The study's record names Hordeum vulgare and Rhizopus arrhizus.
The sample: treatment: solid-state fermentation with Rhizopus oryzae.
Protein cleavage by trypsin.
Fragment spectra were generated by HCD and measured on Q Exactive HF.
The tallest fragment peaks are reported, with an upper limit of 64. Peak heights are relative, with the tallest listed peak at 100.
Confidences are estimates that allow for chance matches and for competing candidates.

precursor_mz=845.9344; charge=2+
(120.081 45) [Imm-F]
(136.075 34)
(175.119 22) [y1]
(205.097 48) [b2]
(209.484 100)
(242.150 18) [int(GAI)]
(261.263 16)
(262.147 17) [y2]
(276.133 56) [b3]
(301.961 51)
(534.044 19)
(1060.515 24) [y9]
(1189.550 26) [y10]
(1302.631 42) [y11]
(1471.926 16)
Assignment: FGAILENVVLDEESR (confidence 0.99)
PTMs: none
Monoisotopic mass: 1689.8574 Da
Error: -1.8 ppm
Intensity explained: 56%
Backbone bonds with an ion: 7 of 14